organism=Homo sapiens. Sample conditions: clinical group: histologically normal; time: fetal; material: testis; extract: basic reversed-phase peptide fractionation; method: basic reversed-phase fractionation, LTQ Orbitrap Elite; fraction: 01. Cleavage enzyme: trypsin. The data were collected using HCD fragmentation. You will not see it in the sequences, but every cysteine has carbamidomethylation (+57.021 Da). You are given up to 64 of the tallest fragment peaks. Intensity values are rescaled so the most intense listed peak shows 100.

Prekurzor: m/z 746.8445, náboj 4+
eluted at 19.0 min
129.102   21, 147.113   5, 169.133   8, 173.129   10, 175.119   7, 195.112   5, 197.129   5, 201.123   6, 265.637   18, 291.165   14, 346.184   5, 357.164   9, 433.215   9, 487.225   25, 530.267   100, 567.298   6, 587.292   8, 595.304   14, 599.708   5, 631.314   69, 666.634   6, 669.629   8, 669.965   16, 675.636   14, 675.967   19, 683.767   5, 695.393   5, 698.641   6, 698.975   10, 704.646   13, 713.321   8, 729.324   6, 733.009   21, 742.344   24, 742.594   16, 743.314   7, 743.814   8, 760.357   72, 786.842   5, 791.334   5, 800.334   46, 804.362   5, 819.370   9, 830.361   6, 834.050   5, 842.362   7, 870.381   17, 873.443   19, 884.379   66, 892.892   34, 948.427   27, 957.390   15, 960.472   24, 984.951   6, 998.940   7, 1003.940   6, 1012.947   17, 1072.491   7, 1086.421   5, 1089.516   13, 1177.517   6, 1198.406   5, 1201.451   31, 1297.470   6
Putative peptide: SRENPEEDEDQRNPAKESLETPSNGR
Match confidence: very high, 99%
Precursor error: -0.5 ppm; Bonds covered: 17 of 25; Neutral mass: 2983.349 Da
Fragment assignments:
175.119,y1
346.184,y3
433.215,y4
530.267,y5
265.637,y5++
631.314,y6
760.357,y7
873.443,y8
960.472,y9
1089.516,y10
595.304,y16+++
487.225,b4
713.321,b6
357.164,b6++
842.362,b7
957.390,b8
1201.451,b10
743.314,b12++
800.334,b13++
884.379,b15++
948.427,b16++
1012.947,b17++
675.636,b17+++
704.646,b18+++
742.344,b19+++
1177.517,b20++
1072.491,y10-NH3
791.334,b13-H2O++
1003.940,b17-H2O++
742.594,parent-NH3++++
173.129,internal-SL-CO
201.123,internal-SL
675.967,b17+++ isotope
743.814,b12++ isotope